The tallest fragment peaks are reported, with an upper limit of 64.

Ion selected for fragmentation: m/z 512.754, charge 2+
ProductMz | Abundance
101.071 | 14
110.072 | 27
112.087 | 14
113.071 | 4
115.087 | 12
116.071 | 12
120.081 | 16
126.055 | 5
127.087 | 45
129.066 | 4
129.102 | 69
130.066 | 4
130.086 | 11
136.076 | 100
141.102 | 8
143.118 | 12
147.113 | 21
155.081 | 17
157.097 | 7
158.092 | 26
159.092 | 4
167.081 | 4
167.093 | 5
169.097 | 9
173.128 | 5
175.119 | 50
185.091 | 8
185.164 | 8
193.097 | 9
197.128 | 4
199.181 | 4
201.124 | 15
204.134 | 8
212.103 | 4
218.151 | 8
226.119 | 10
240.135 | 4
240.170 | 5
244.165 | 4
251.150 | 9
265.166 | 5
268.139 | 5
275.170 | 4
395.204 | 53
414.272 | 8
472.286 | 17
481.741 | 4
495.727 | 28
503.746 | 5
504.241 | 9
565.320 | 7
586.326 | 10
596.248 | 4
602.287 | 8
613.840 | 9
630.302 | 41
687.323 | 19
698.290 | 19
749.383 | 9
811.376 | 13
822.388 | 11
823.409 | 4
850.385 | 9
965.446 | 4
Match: (+57.02)-RLGMDGYR, probability 0.75
Measured neutral mass: 1023.493 Da
Identified fragments: 136.08 imm. Y, 395.20 y_3, 175.12 y_1, 630.30 b_5, 158.09 y_1-NH3, 698.29 y_6, 687.32 b_6, 112.09 imm. R-NH3, 811.38 y_7, 822.39 a_7, 504.24 p-NH3++, 850.39 b_7, 503.75 p-H2O++

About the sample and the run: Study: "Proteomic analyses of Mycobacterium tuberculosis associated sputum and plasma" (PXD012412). Species in the dataset: Mycobacterium tuberculosis and Homo sapiens. Recorded for this sample: extract: FASP tryptic digest. Proteolytic enzyme: trypsin. Measured on Q Exactive (HCD).